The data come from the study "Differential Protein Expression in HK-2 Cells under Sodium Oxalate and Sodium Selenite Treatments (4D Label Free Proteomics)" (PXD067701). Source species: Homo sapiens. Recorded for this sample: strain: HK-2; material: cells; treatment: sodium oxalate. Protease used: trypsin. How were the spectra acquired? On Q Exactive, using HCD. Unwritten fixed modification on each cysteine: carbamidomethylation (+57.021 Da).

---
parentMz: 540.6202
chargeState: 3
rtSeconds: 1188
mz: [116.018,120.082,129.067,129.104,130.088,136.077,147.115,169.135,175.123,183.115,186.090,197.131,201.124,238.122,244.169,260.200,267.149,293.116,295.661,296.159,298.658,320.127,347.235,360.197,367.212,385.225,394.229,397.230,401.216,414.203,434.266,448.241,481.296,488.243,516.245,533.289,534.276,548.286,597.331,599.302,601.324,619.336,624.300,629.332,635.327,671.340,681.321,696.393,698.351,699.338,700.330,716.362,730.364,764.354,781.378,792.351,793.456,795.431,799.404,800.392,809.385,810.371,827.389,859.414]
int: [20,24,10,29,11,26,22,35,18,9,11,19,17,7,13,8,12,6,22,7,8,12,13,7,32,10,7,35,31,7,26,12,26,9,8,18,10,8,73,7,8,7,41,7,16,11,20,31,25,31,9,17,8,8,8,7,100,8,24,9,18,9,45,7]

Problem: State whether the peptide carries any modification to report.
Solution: No reportable modification.

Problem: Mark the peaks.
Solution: y1 147.115, y2 260.200, y3 347.235, y4 434.266, y5 597.331, y6 696.393, y7 793.456, y7^2 397.230, b3 385.225, b6 699.338, b7 827.389, b7^2 414.203, y1-18 129.104, y1-17 130.088, b3-18 367.212, b5-18 624.300, b6-18 681.321, b7-18 809.385, b7-17 810.371, a2 201.124, a6 671.340, a7 799.404, int PV-28 169.135, int GQ 186.090, int PV 197.131, int PVY 360.197, immonium Y 136.077

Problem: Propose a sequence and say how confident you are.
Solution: EVRPCGQPVYSSLK
Certainty: secure, 99%